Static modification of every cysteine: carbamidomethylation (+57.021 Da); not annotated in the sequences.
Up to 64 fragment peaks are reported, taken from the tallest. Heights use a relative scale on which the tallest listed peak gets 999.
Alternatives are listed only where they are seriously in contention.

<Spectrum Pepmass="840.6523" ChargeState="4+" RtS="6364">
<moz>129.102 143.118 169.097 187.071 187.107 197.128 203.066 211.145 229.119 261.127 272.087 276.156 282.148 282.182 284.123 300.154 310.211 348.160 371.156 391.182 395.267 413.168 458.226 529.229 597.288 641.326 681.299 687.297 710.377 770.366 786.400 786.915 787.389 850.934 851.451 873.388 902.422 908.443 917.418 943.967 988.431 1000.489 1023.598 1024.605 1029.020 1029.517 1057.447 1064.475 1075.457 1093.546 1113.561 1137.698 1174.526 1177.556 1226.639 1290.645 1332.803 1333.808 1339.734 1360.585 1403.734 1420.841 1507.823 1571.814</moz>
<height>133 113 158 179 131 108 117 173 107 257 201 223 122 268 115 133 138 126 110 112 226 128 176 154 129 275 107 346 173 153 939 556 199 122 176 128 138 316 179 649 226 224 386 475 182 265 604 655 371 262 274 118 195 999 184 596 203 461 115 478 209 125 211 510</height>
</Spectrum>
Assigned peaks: [(129.102, "y1-H2O"), (169.097, "int(PA)"), (187.071, "int(EG)"), (187.107, "int(VS)"), (203.066, "int(SD)"), (229.119, "int(VE)"), (276.156, "y2"), (282.148, "int(EGI-H2O)"), (282.182, "int(PAL)"), (300.154, "int(EGI)"), (391.182, "y3"), (395.267, "int(PALI)"), (413.168, "int(ADEP)"), (458.226, "b4"), (529.229, "b10-H2O^2+"), (641.326, "y5"), (687.297, "b6"), (770.366, "y6"), (786.400, "y13^2+"), (850.934, "y14^2+"), (873.388, "b8"), (908.443, "y15^2+"), (917.418, "y7"), (943.967, "y16^2+"), (988.431, "b9"), (1029.020, "y18^2+"), (1029.517, "y18^2+ iso1"), (1057.447, "b10-H2O"), (1064.475, "y8"), (1075.457, "b10"), (1093.546, "y19^2+"), (1113.561, "y9-CH4SO"), (1174.526, "b11"), (1177.556, "y9"), (1226.639, "y10-CH4SO"), (1290.645, "y10"), (1339.734, "y11-CH4SO"), (1360.585, "b13"), (1403.734, "y11"), (1507.823, "y13-CH4SO"), (1571.814, "y13")]
Putative IDs:
1) DKDVNDVSDSVEGIADEPALILFM[Oxidation]EHLDEK	98%
Theoretical neutral mass: 3358.5762 Da; Precursor mass error: +1.1 ppm; Matched intensity: 71%; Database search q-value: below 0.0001; From protein: Apicoplast-associated thioredoxin family protein Atrx1 (TGME49_312110, S8EUK3); Position in protein: 650-679; Organism: Toxoplasma gondii; Measured neutral mass: 3358.580 Da; Residues whose order the peaks leave open: D1-V4, N5-D6, V7-S8, P18-A19, H26-L27, E29-K30

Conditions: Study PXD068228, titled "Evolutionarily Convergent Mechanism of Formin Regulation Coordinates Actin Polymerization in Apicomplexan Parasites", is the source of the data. The sample comes from Toxoplasma gondii ME49. Sample details: strain: ME49; extract: in-gel tryptic digest. The sample was digested using trypsin. What were the spectra measured on? Orbitrap Eclipse.